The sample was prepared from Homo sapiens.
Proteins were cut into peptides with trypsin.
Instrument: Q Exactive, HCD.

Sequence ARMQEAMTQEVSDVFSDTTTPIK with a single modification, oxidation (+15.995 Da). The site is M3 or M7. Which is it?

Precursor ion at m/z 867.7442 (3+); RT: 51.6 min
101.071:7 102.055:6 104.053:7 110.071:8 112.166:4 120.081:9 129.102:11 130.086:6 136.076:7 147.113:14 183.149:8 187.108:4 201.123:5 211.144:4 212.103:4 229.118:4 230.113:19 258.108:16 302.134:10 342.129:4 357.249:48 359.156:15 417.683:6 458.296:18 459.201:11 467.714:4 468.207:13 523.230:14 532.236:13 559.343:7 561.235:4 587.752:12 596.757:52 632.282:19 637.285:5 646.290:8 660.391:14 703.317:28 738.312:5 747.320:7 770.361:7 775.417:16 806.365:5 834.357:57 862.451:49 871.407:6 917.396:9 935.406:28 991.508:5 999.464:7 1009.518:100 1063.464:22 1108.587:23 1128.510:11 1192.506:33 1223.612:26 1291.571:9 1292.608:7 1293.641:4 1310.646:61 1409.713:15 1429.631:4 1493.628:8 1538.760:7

Placement on M3 fits b5 at 632.282 and b6 at 703.317; placement on M7 does not. Site = M3; peptide = ARM(ox)QEAMTQEVSDVFSDTTTPIK.

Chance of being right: 99%
Marked peaks: [(101.07, "Q immonium"), (102.06, "E immonium"), (104.05, "M immonium"), (120.08, "F immonium"), (129.10, "y1-18"), (130.09, "y1-17"), (147.11, "y1"), (183.15, "int(PI-28)"), (187.11, "int(VS)"), (201.12, "int(EV-28)"), (211.14, "int(PI)"), (212.10, "int(TQ-18)"), (229.12, "int(EV)"), (230.11, "int(TQ)"), (258.11, "int(QE)"), (302.13, "int(VSD)"), (357.25, "y3"), (359.16, "int(TQE)"), (417.68, "b7^2"), (458.30, "y4"), (459.20, "b8-18^2"), (468.21, "b8^2"), (523.23, "b9-18^2"), (532.24, "b9^2"), (559.34, "y5"), (587.75, "b10-18^2"), (596.76, "b10^2"), (632.28, "b5"), (637.29, "b11-18^2"), (646.29, "b11^2"), (660.39, "y6"), (703.32, "b6"), (738.31, "b13-18^2"), (747.32, "b13^2"), (770.36, "b7-64"), (775.42, "y7"), (806.37, "a7"), (834.36, "b7"), (862.45, "y8"), (871.41, "b8-64"), (917.40, "b8-18"), (935.41, "b8"), (991.51, "y9-18"), (999.46, "b9-64"), (1009.52, "y9"), (1063.46, "b9"), (1108.59, "y10"), (1128.51, "b10-64"), (1192.51, "b10"), (1223.61, "y11"), (1291.57, "b11"), (1310.65, "y12"), (1409.71, "y13"), (1429.63, "b13-64"), (1493.63, "b13"), (1538.76, "y14")]